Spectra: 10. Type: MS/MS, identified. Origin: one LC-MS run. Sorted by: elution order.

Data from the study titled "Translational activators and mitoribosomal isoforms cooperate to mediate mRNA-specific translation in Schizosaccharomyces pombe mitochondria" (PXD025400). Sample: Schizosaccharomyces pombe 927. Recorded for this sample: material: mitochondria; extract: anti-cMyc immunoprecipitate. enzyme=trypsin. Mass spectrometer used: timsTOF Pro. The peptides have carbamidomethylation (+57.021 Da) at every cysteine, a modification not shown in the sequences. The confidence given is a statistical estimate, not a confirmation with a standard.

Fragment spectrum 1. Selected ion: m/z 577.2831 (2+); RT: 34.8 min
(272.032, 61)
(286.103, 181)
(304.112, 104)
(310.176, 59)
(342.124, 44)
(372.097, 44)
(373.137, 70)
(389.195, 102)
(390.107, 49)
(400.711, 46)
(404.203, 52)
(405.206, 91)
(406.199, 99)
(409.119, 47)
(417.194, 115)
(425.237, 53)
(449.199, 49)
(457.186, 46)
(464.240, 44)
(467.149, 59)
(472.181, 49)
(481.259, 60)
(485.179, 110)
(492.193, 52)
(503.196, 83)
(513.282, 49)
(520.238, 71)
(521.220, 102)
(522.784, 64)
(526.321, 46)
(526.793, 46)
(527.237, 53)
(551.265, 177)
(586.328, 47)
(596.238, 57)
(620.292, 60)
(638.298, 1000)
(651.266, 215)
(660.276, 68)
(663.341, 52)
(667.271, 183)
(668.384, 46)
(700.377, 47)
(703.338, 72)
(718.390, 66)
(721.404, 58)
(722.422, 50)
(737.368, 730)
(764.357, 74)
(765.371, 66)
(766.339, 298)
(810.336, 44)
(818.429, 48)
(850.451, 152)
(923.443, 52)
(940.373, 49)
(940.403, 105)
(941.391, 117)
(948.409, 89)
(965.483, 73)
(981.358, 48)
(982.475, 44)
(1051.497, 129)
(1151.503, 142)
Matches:
1) STDLVSSTSEK | 99%
Precursor error: +0.5 ppm
Backbone bonds with an ion: 6 of 10
Annotation: b3-18 286.10; b3 304.11; b4 417.19; y4 464.24; y5 551.27; y6-18 620.29; y6 638.30; y7 737.37; y8 850.45; y9 965.48

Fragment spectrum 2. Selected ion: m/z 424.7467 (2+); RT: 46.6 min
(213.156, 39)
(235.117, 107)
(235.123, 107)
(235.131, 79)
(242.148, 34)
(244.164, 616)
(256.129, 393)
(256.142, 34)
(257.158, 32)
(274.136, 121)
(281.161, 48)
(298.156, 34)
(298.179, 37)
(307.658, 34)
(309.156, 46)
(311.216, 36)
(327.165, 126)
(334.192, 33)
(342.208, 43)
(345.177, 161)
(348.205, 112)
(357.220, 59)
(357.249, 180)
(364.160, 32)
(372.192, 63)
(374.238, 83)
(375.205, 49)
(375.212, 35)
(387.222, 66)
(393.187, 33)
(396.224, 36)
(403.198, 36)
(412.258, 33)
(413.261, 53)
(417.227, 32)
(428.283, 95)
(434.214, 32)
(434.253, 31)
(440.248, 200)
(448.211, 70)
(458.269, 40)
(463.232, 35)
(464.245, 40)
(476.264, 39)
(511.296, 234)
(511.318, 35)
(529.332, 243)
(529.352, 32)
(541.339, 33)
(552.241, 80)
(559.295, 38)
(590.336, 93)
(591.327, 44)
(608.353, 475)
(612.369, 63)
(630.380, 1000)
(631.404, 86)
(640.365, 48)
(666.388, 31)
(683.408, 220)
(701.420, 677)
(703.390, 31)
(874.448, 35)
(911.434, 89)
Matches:
1) FATTALPK | 99%
Precursor error: -1.8 ppm
Backbone bonds with an ion: 6 of 7
Annotation: y2 244.16; y7-18^2+ 342.21; ATTA internal 345.18; y3 357.25; TTAL internal 387.22; b4-18 403.20; y4 428.28; y5-18 511.32; y5 529.33; y6-18 612.37; y6 630.38; y7-18 683.41; y7 701.42

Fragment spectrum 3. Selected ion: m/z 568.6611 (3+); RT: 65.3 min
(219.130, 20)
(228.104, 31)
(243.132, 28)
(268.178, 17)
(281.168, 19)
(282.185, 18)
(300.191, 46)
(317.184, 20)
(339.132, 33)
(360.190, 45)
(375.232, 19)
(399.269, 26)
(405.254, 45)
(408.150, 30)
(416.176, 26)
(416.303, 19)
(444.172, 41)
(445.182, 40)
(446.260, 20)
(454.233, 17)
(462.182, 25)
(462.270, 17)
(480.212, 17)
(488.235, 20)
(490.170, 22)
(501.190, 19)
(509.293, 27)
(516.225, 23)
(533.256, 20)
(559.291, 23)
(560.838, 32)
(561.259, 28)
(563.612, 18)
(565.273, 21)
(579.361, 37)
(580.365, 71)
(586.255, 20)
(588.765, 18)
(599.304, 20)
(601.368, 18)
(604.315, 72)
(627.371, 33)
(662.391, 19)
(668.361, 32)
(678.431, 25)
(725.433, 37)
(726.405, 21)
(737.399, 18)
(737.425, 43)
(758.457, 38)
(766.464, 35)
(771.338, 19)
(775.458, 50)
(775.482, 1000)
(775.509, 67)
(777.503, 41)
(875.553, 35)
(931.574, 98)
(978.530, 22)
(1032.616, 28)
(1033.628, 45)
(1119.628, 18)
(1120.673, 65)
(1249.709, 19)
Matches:
1) GVVISESTGVPVYLKR | 90%
Precursor error: -0.2 ppm
Backbone bonds with an ion: 7 of 15
Annotation: VIS internal 300.19; PVY internal 360.19; y3-17 399.27; y3 416.30; y4 579.36; PVYLK internal 601.37; y12^2+ 668.36; y5 678.43; y6-17 758.46; y6 775.48; y8 931.57; y9 1032.62

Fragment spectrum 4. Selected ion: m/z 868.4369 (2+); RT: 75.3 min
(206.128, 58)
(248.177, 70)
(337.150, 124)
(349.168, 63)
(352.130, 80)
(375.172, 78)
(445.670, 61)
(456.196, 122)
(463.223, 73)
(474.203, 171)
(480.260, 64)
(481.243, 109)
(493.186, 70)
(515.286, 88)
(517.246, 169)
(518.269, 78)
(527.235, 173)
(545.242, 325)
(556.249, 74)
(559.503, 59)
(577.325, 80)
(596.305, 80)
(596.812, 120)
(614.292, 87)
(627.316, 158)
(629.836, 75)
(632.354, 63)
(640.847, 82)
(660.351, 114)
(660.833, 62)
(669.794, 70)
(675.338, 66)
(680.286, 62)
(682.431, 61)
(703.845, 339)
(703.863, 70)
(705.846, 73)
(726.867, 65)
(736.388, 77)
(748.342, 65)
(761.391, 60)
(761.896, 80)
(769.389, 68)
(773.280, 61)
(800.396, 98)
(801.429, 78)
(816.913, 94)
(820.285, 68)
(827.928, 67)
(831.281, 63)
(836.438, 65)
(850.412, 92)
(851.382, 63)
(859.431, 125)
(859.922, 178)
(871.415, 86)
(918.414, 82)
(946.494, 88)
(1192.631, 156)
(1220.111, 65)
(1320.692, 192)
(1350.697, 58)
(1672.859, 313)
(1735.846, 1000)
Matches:
1) M[Oxidation]PAASAPEFIQDTLTK | 90%
Precursor error: +5.4 ppm
Backbone bonds with an ion: 5 of 15
Annotation: b5-18 456.20; b5 474.20; b6-64 481.24; a6 517.25; b6-18 527.24; b6 545.24; y5 577.33; y10^2+ 596.31; y12^2+ 675.34; y7-17 801.43; precursor-64^2+ 836.44; precursor-18^2+ 859.43; precursor-17^2+ 859.92; b9 918.41

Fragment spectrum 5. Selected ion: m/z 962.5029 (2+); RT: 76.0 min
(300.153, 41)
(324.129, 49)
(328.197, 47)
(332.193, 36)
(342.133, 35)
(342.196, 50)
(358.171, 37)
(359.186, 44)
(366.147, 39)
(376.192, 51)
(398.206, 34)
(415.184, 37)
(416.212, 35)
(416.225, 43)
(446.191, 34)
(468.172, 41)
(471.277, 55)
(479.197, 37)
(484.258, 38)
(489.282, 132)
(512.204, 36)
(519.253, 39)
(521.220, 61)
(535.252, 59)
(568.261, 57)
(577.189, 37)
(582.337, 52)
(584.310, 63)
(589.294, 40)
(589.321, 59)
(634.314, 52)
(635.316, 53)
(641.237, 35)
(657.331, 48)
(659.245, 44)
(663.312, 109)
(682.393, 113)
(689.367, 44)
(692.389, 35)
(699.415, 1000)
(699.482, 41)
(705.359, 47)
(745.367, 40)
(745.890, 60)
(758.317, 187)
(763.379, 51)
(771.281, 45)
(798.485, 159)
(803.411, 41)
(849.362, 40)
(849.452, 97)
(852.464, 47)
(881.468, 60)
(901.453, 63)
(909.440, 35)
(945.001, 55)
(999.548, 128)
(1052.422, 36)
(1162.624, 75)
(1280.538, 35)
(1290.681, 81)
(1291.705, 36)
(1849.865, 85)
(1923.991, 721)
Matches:
1) YGVSGGIQYSNVPLINSR | 90%
Precursor error: +3.2 ppm
Backbone bonds with an ion: 8 of 17
Annotation: y3 376.19; SNVP internal 398.21; y4-18 471.28; y4 489.28; b7 634.31; y6-17 682.39; y6 699.42; y7 798.49; y16^2+ 852.46; y9 999.55; y10 1162.62; y11 1290.68; precursor 1923.99

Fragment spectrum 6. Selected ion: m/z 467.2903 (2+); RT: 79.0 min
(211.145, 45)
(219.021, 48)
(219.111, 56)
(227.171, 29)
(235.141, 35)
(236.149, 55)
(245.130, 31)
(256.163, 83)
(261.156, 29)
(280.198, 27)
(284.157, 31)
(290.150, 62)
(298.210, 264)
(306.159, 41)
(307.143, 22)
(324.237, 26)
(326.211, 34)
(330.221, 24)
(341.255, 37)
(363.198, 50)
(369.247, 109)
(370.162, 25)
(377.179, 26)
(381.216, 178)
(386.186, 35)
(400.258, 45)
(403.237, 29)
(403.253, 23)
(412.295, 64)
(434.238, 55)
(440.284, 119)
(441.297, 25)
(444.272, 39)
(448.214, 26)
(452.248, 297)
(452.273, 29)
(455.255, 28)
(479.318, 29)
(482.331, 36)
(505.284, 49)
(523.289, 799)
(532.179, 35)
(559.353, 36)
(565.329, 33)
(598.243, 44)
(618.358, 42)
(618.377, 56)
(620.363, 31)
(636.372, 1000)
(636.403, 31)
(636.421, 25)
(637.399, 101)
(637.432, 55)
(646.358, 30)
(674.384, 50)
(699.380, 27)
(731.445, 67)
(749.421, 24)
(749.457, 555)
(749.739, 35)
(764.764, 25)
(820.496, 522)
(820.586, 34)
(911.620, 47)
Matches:
1) LALLAAFSK | 99%
Precursor error: -3.7 ppm
Backbone bonds with an ion: 6 of 8
Annotation: AF internal 219.11; LAA internal 256.16; b3-18 280.20; AAF internal 290.15; b3 298.21; y3-18 363.20; ALLA internal 369.25; y3 381.22; LAAF internal 403.24; y4-18 434.24; y4 452.25; b5 482.33; y5-18 505.28; y5 523.29; y6-18 618.36; y6 636.37; y7-18 731.45; y7 749.46; y8 820.50

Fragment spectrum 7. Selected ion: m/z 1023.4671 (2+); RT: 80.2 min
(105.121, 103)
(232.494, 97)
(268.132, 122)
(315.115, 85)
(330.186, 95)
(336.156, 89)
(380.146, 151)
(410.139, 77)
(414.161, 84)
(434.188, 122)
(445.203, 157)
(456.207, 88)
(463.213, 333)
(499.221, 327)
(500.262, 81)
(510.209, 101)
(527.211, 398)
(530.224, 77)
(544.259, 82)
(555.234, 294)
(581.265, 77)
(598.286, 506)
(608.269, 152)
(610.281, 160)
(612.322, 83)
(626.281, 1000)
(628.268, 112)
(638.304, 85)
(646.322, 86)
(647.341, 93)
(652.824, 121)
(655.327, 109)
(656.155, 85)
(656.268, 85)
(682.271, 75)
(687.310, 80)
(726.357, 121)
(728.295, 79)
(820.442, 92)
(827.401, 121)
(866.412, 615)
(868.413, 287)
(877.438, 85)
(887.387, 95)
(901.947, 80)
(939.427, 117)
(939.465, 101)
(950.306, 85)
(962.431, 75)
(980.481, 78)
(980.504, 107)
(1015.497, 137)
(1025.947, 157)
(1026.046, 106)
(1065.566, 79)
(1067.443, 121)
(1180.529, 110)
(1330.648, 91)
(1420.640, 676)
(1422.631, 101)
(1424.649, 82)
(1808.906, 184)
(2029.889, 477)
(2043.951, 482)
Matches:
1) YSEFVPDDNIPEM[Oxidation]FQAK | 90%
Precursor error: +5.3 ppm
Backbone bonds with an ion: 5 of 16
Annotation: b3 380.15; a4 499.22; b4 527.21; a5 598.29; b5-18 608.27; b5 626.28; y7 866.41; b9 1067.44; b10 1180.53; y12 1420.64

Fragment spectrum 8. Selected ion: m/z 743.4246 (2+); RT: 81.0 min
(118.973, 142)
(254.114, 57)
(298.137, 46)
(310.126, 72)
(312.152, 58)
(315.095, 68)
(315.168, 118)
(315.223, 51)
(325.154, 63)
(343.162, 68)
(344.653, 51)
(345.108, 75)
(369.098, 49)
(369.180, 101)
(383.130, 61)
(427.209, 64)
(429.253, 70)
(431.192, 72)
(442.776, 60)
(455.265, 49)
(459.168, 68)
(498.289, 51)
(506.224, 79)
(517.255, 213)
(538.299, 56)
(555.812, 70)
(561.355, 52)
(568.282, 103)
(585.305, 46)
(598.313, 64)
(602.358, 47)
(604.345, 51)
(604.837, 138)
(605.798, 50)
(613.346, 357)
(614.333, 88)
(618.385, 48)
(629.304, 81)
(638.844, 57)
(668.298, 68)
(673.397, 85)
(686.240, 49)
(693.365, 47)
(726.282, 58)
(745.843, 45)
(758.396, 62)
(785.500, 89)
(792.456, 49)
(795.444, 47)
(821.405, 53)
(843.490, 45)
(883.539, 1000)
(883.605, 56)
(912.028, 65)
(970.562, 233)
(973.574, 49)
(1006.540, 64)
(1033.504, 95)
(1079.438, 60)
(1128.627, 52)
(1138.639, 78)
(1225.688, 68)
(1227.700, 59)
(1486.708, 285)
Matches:
1) FIPSASPIASNLLR | 90%
Precursor error: -0.3 ppm
Backbone bonds with an ion: 6 of 13
Annotation: SNL internal 315.17; PSAS internal 343.16; y11-18^2+ 555.81; b6-18 585.31; y5 602.36; y12-18^2+ 604.35; y12-17^2+ 604.84; y12^2+ 613.35; y6 673.40; b8-18 795.44; y8 883.54; y9 970.56; y11 1128.63; y12 1225.69

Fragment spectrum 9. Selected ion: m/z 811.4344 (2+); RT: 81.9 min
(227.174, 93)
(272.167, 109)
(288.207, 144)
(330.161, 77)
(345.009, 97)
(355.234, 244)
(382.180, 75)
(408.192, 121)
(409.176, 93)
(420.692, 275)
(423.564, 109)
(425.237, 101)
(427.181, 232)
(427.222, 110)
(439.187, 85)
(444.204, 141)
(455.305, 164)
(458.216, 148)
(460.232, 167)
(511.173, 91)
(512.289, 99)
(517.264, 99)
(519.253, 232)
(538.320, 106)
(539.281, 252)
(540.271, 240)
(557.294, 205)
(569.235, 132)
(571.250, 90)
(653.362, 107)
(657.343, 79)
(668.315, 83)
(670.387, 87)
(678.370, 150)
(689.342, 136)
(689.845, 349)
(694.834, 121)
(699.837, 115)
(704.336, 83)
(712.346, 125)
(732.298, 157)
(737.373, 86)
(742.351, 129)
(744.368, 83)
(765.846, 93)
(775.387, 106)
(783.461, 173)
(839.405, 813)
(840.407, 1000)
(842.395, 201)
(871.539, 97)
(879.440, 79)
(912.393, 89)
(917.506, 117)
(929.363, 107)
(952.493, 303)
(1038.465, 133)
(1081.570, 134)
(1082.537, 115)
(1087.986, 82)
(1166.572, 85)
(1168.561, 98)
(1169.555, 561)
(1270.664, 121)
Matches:
1) LIQVSELPEFYQR | 99%
Precursor error: +1.9 ppm
Backbone bonds with an ion: 6 of 12
Annotation: b2 227.17; b3 355.23; SELP internal 427.22; y11-18^2+ 689.34; y5 742.35; b7 783.46; y6 839.41; y7 952.49; y9 1168.56

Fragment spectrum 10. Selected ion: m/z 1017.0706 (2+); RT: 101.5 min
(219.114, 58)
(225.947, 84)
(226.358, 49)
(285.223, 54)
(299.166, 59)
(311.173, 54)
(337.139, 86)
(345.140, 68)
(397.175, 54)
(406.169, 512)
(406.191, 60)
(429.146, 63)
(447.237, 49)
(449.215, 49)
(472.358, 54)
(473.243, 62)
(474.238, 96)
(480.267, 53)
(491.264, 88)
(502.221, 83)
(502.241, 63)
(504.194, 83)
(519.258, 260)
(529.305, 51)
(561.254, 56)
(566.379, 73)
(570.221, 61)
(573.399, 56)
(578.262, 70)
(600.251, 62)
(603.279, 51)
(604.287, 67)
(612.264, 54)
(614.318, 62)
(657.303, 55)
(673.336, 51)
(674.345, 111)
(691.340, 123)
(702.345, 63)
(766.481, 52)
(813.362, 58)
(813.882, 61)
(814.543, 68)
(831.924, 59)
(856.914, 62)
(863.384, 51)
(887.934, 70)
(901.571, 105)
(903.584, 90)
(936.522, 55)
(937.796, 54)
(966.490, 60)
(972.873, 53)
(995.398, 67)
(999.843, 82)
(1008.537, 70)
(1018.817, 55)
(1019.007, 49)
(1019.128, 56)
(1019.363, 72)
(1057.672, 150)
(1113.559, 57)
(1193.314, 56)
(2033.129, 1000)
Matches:
1) YGNAITAGDLGVSGALTVLLK | 90%
Precursor error: +3.0 ppm
Backbone bonds with an ion: 9 of 20
Annotation: TAGD internal 345.14; b4 406.17; y4 472.36; a5 491.26; b5-17 502.22; b5 519.26; y5 573.40; b6-17 603.28; b7-18 673.34; b7 691.34; y8 814.54; b9 863.38; y9 901.57; precursor-17^2+ 1008.54; y11 1057.67; precursor 2033.13